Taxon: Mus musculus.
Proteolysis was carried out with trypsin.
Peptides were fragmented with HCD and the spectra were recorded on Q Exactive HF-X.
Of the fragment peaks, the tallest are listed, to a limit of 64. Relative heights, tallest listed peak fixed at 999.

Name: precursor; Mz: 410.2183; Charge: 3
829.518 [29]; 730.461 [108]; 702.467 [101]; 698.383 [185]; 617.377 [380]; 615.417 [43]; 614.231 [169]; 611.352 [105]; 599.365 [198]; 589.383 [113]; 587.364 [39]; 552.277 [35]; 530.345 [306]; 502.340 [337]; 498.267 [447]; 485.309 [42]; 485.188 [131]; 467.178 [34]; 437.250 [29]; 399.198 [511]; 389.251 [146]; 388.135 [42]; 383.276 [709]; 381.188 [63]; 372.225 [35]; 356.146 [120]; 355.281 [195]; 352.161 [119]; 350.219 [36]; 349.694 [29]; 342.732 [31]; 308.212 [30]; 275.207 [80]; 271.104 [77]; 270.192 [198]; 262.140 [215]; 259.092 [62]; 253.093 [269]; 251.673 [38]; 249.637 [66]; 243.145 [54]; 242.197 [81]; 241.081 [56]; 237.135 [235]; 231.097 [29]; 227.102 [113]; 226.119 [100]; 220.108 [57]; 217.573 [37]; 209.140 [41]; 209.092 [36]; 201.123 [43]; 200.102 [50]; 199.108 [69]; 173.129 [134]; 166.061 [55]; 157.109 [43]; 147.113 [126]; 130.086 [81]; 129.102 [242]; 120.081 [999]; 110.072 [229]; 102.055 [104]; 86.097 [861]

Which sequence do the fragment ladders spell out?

The neutral mass of the precursor (m/z 410.2183, 3+) is 1227.633 Da.

y series, C-terminal end first, starting from the mass of water plus a proton (19.018):
y1 147.113: +128.095 = K
y2 275.207: +128.094 = K
y3 389.251: +114.044 = N
y4 502.340: +113.089 = L/I
y5 615.417: +113.077 = L/I
The gap from the last y ion to the whole peptide (MH+) is 613.22, which corresponds to an unresolved gap

b-ion ladder, read starting at the N-terminus, from a single proton (1.007):
b2 227.102: +226.095 = a gap that may be E + P (this step gives no order)
b3 356.146: +129.044 = E
b4 485.188: +129.042 = E
b5 614.231: +129.043 = E

These steps get as far as [226.095 Da]EEELLNKK, leaving the gaps open. L stands for leucine or isoleucine, which have the same mass.

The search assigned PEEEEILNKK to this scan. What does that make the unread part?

- PE: calculated 226.095, observed 226.095
The peptide's calculated mass is 1227.635 Da.

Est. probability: 0.99
Fragment assignments:
ion	m/z
Imm-L/I	86.097
y4	502.340
y1-H2O	129.102
b5	614.231
y3	389.251
b4	485.188
y1	147.113
b3	356.146
b2	227.102
Imm-E	102.055
y1-NH3	130.086
y2	275.207
a2	199.108
y5	615.417
internal EEE	388.135
y4-NH3	485.309
y4 2+	251.673
b2-H2O	209.092
y3-NH3	372.225
b4-H2O	467.178
y5 2+	308.212
y7 2+	437.250